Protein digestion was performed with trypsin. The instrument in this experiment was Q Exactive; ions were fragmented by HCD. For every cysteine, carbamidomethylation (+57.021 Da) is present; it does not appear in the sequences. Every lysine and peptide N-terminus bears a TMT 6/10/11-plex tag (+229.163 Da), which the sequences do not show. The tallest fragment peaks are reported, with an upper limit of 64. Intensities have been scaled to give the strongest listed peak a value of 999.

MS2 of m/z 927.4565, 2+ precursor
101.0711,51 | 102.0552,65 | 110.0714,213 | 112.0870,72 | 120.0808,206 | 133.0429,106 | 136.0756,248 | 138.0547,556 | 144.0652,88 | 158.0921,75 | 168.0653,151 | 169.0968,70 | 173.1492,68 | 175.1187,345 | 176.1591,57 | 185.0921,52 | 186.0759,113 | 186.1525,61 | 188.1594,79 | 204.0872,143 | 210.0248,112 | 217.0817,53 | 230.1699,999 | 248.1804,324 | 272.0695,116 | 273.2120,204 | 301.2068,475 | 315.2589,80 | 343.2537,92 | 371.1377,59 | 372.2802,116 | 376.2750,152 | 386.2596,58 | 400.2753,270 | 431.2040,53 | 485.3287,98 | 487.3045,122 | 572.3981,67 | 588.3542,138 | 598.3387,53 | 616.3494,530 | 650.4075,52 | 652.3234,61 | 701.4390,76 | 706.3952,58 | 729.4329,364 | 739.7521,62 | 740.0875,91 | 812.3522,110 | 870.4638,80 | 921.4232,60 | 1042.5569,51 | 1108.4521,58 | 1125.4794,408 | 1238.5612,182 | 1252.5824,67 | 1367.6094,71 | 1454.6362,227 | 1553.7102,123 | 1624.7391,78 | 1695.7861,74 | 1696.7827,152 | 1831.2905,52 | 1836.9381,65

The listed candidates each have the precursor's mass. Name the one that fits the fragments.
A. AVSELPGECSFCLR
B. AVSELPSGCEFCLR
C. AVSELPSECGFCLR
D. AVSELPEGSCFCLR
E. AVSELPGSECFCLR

AVSELPSECGFCLR, option C.

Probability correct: 0.99
Peaks accounted for: 175.1187 is y1, 652.3234 is y5, 812.3522 is y6, 1125.4794 is y9, 1238.5612 is y10, 1367.6094 is y11, 1454.6362 is y12, 1553.7102 is y13, 301.2068 is b1, 400.2753 is b2, 487.3045 is b3, 616.3494 is b4, 729.4329 is b5, 1042.5569 is b8, 158.0921 is y1-17, 431.2040 is y3-17, 1108.4521 is y9-17, 598.3387 is b4-18, 273.2120 is a1, 372.2802 is a2, 588.3542 is a4, 701.4390 is a5, 185.0921 is int PS, 217.0817 is int SE, 102.0552 is imm(E), 112.0870 is imm(R-17), 120.0808 is imm(F), 133.0429 is imm(C(cam)), 230.1699 is tag ion